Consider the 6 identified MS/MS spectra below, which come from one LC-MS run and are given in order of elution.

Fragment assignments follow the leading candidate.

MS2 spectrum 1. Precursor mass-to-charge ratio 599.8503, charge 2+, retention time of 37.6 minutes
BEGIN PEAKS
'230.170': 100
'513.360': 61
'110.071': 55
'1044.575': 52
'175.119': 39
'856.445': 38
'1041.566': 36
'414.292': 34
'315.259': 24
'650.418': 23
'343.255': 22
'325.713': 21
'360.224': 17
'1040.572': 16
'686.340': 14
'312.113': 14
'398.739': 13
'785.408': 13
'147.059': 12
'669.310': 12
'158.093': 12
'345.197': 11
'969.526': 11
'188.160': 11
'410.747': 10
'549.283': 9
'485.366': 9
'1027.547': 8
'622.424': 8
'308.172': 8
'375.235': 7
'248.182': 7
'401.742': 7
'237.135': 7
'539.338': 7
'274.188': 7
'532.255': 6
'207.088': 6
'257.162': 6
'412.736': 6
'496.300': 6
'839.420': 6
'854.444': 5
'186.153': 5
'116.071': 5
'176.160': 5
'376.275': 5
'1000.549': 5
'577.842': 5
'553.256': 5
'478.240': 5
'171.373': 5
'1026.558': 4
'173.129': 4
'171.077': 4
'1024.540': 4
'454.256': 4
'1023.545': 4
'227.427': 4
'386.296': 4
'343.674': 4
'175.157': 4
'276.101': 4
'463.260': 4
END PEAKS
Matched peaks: y1 at 175.119, y2 at 274.188, y3 at 375.235, y4 at 549.283, y5 at 686.340, y5++ at 343.674, y6 at 785.408, y7 at 856.445, b1 at 343.255, b2 at 414.292, b3 at 513.360, b4 at 650.418, b4++ at 325.713, b5++ at 412.736, b6++ at 463.260, y1-NH3 at 158.093, y2-NH3 at 257.162, y4-NH3 at 532.255, y5-NH3 at 669.310, y7-NH3 at 839.420, b6-H2O++ at 454.256, a1 at 315.259, a2 at 386.296, a3 at 485.366, a4 at 622.424, int(VH) at 237.135, int(C[+71.0371]T) at 276.101, int(AVH) at 308.172, int(HC[+71.0371]) at 312.113, immonium H at 110.071, cleaved tag at 230.170
Suggested sequence: [+229.1629]-IAVHC[+71.0371]TVR
Assignment confidence: 90%
Taxon: Homo sapiens; Measured neutral mass: 1197.686 Da

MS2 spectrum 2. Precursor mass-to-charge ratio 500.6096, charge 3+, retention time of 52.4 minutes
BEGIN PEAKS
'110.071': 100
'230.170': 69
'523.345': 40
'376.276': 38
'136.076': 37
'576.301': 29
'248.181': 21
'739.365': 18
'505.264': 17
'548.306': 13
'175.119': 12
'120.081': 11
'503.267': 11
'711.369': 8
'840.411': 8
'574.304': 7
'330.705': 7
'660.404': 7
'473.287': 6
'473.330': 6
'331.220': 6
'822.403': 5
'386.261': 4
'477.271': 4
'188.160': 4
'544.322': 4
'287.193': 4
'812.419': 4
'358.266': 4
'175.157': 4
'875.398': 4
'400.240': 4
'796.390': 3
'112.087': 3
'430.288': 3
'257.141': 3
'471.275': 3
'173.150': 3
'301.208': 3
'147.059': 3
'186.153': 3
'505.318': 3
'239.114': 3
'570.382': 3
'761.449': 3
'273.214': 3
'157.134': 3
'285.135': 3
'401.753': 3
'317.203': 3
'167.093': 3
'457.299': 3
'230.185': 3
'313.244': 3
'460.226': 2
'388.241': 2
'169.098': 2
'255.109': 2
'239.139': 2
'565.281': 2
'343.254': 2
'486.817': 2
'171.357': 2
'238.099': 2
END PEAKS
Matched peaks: y1 at 376.276, y2 at 523.345, y3 at 660.404, y3++ at 330.705, y4 at 761.449, b1 at 331.220, b2 at 505.264, b3 at 576.301, b4 at 739.365, b5 at 840.411, y1-H2O at 358.266, b5-H2O at 822.403, a2 at 477.271, a3 at 548.306, a4 at 711.369, a5 at 812.419, int(TH) at 239.114, int(HF-CO) at 257.141, int(HF) at 285.135, immonium H at 110.071, immonium F at 120.081, immonium Y at 136.076, cleaved tag at 230.170
Suggested sequence: [+229.1629]-TC[+71.0371]AYTHFK[+229.1629]
Assignment confidence: 90%
Taxon: Homo sapiens; Measured neutral mass: 1498.807 Da

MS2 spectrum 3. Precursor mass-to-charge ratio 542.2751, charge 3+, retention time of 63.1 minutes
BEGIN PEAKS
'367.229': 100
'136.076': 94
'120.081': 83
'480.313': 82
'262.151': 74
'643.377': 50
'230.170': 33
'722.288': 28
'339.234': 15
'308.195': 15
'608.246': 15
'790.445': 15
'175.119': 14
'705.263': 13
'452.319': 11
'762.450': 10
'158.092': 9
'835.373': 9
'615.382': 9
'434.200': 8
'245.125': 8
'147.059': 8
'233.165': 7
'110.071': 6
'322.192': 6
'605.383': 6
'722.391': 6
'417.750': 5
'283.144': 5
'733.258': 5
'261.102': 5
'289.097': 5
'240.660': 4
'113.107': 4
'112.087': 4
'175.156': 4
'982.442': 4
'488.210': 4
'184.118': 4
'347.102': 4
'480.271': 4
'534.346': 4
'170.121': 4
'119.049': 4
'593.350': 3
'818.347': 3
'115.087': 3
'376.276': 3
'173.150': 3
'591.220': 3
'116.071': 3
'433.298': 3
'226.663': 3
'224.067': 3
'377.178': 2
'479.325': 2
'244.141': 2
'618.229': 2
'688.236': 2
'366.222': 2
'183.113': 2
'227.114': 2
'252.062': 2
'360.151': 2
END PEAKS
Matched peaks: y1 at 175.119, y2 at 262.151, y3 at 377.178, y4 at 434.200, y5 at 608.246, y6 at 722.288, y7 at 835.373, y8 at 982.442, b1 at 367.229, b1++ at 184.118, b2 at 480.313, b2++ at 240.660, b3 at 643.377, b3++ at 322.192, b4 at 790.445, y1-NH3 at 158.092, y2-H2O at 244.141, y2-NH3 at 245.125, y3-NH3 at 360.151, y5-NH3 at 591.220, y6-NH3 at 705.263, y7-NH3 at 818.347, a1 at 339.234, a2 at 452.319, a3 at 615.382, a4 at 762.450, int(NC[+71.0371]-CO) at 261.102, int(NC[+71.0371]) at 289.097, int(C[+71.0371]GD) at 347.102, immonium H at 110.071, immonium R-NH3 at 112.087, immonium F at 120.081, immonium Y at 136.076, cleaved tag at 230.170
Suggested sequence: [+229.1629]-HIYFINC[+71.0371]GDSR
Assignment confidence: 90%
Taxon: Homo sapiens; Measured neutral mass: 1623.803 Da

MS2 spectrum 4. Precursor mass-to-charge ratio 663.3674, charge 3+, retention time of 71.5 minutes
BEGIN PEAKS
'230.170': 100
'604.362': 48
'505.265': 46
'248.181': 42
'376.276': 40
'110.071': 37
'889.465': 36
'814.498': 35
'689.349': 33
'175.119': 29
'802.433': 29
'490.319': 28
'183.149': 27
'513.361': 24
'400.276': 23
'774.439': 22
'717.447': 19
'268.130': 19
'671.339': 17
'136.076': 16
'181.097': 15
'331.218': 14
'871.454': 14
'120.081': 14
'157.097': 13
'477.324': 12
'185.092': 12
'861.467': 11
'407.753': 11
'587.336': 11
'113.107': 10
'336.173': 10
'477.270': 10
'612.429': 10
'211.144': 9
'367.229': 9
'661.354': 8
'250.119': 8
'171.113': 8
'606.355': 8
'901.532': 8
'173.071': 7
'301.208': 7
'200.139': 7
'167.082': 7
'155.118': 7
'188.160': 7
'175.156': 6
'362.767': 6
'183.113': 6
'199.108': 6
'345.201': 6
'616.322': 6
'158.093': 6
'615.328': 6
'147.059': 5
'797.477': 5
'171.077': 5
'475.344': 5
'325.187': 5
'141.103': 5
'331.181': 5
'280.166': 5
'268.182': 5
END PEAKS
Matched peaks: y1 at 376.276, y2 at 490.319, y3 at 604.362, y4 at 717.447, y5 at 814.498, y5++ at 407.753, y6 at 901.532, b1 at 331.218, b2 at 505.265, b4 at 689.349, b5 at 802.433, b6 at 889.465, y3-NH3 at 587.336, y5-NH3 at 797.477, b4-H2O at 671.339, b6-H2O at 871.454, a2 at 477.270, a4 at 661.354, a5 at 774.439, a6 at 861.467, int(PLN) at 325.187, cleaved tag at 230.170
Suggested sequence: [+229.1629]-TC[+71.0371]PSLSPTSPLNNK[+229.1629]
Assignment confidence: 90%
Taxon: Homo sapiens; Measured neutral mass: 1987.080 Da

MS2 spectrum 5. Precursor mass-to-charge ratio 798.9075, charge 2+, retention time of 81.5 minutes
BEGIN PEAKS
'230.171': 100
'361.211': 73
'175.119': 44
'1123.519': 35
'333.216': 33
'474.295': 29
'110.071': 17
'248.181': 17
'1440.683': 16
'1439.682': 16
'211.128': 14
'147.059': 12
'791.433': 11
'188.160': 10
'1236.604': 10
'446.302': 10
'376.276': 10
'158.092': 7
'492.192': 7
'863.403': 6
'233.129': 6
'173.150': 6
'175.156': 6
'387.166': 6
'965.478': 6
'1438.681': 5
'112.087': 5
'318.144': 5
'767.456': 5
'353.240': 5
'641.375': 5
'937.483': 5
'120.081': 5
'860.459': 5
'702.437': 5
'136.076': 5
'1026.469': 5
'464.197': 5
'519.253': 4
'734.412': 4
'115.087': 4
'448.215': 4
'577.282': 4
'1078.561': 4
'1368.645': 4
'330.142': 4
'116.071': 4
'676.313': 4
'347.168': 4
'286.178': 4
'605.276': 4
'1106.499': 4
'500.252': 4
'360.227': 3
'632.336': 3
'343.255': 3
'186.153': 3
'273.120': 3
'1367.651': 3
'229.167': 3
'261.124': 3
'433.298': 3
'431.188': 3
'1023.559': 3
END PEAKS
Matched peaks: y1 at 175.119, y3 at 347.168, y4 at 448.215, y5 at 519.253, y6 at 632.336, y8 at 863.403, y9 at 1026.469, y10 at 1123.519, y11 at 1236.604, b1 at 361.211, b2 at 474.295, b4 at 734.412, b5 at 791.433, b6 at 965.478, b7 at 1078.561, y1-NH3 at 158.092, y2-NH3 at 273.120, y3-NH3 at 330.142, y4-NH3 at 431.188, y10-NH3 at 1106.499, a1 at 333.216, a2 at 446.302, a6 at 937.483, int(PY-CO) at 233.129, int(PY) at 261.124, int(LAT) at 286.178, int(PYG) at 318.144, int(PYGC[+71.0371]) at 492.192, int(PYGC[+71.0371]L) at 605.276, int(PYGC[+71.0371]LA) at 676.313, immonium R-NH3 at 112.087, immonium Y at 136.076, cleaved tag at 230.171
Suggested sequence: [+229.1629]-MLPYGC[+71.0371]LATGDR
Assignment confidence: 90%
Taxon: Homo sapiens; Measured neutral mass: 1595.800 Da

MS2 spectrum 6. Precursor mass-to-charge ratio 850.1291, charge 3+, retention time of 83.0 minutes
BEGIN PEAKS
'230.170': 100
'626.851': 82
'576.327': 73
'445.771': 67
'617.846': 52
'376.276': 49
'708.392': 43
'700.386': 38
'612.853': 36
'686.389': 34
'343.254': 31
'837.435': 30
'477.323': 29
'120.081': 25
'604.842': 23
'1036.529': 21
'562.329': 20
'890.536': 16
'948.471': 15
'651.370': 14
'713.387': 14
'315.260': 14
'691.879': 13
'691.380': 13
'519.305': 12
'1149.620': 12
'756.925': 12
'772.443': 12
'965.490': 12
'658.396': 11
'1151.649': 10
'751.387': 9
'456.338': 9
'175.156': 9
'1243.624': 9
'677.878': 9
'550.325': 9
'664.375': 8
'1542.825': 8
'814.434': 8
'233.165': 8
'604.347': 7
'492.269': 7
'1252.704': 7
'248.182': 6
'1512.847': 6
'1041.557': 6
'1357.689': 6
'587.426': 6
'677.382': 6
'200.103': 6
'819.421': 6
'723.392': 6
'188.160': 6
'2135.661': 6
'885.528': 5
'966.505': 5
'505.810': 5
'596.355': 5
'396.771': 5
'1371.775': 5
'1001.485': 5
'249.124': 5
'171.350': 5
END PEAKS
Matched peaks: y1 at 376.276, y2 at 477.323, y3 at 651.370, y4 at 708.392, y5 at 837.435, y6 at 965.490, y7 at 1036.529, y8 at 1149.620, b1 at 587.426, b4 at 890.536, b4++ at 445.771, b5++ at 519.305, b6 at 1151.649, b6++ at 576.327, b7 at 1252.704, b7++ at 626.851, b8++ at 700.386, b9 at 1512.847, b9++ at 756.925, y5-H2O at 819.421, y6-NH3 at 948.471, b7-H2O++ at 617.846, b8-H2O++ at 691.380, int(AQ) at 200.103, int(TF) at 249.124, immonium F at 120.081, cleaved tag at 230.170, b8-H2O++ isotope at 691.879
Suggested sequence: [+229.1629]-K[+229.1629]TSDFNTFLAQEGC[+71.0371]TK[+229.1629]
Assignment confidence: 90%
Taxon: Homo sapiens; Measured neutral mass: 2547.365 Da

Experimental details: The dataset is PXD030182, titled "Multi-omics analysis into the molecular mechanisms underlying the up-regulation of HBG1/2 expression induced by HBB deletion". Material from Homo sapiens was analysed. Experimental condition: strain: HUDEP2; material: cells; mixed conditions: wild type and HBB knockout. The proteins had been digested by trypsin. The fragmentation method was HCD, and the measurements were made on LTQ Orbitrap.